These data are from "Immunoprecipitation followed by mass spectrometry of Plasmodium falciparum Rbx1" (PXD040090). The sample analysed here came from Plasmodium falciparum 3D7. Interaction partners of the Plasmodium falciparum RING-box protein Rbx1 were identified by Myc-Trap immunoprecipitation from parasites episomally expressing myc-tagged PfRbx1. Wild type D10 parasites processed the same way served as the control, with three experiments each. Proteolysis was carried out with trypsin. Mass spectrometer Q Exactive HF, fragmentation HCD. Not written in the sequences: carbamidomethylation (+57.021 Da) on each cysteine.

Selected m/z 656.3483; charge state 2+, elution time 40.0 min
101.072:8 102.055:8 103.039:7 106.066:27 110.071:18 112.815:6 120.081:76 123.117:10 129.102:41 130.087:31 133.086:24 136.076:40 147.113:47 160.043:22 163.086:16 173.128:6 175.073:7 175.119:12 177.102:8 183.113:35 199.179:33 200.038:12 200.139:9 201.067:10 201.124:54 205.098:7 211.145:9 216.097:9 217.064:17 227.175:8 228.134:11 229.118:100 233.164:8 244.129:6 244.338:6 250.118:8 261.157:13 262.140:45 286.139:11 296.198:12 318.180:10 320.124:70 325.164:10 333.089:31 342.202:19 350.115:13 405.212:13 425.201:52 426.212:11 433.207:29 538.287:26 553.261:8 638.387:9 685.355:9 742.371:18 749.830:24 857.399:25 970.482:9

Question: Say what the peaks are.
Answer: 147.113 (y1+ +K); 262.140 (y2+ +D); 425.201 (y3+ +Y); 538.287 (y4+ +L); 685.355 (y5+ +F); 742.371 (y6+ +G); 857.399 (y7+ +D); 970.482 (y8+ +I); 229.118 (b2+ +LD); 342.202 (b3+ +L); 129.102 (y1-H2O+); 130.087 (y1-NH3+); 244.129 (y2-H2O+); 201.124 (a2+); 177.102 (internal-GF-CO); 199.179 (internal-LI-CO); 205.098 (internal-GF); 227.175 (internal-LI); 233.164 (internal-FL-CO); 261.157 (internal-FL); 286.139 (internal-IDG); 318.180 (internal-GFL); 320.124 (internal-DGF); 433.207 (internal-IDGF); 120.081 (imm(F)); 136.076 (imm(Y))

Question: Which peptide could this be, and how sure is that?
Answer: {"LDLIDGFLYDK": "very strong"}

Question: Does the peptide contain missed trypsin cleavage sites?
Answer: None.

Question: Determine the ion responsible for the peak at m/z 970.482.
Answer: Peak m/z 970.482 -> y8+: the last 8 residues (IDGFLYDK), charge 1+.